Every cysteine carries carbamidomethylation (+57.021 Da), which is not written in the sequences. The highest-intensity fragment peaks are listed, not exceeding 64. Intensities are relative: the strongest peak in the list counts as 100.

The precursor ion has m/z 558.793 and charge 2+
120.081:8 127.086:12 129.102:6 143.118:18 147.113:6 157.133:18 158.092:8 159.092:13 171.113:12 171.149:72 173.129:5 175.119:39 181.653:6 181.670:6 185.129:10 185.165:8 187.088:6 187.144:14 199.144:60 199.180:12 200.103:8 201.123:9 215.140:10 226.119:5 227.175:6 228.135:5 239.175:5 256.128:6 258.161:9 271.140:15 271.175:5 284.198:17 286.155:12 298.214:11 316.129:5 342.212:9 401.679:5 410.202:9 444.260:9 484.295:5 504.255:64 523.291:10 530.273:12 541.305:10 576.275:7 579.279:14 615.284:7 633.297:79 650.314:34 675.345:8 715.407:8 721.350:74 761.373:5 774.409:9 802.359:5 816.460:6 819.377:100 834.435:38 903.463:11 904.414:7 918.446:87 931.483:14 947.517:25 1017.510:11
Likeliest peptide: VVVWEGSANR
ID confidence: almost certain, 99%
Molecular formula: C49H77N15O15
Backbone bonds with an ion: 6 of 9
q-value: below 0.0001
Protein match: Putative cytochrome P450 126 (cyp126, P9WPN9)
Location: 324-333
Organism: Mycobacterium tuberculosis
Precursor neutral mass: 1115.571 Da
Stretches of unproven order: G6-N9
Fragment ions: 819.38 y7, 918.45 y8, 633.30 y6, 171.15 a2, 504.26 y5, 199.14 b2, 175.12 y1, 159.09 imm W, 286.16 internal VW, 298.21 b3, 1017.51 y9, 258.16 internal VW-CO, 158.09 y1-NH3, 615.28 y6-H2O, 401.68 y7-NH3++, 316.13 internal WE, 802.36 y7-NH3, 484.30 b4

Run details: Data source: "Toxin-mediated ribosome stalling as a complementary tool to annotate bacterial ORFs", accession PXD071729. The sample comes from Mycobacterium tuberculosis H37Rv. Proteins were subjected to digestion with trypsin. Mass spectrometer used: Orbitrap Eclipse.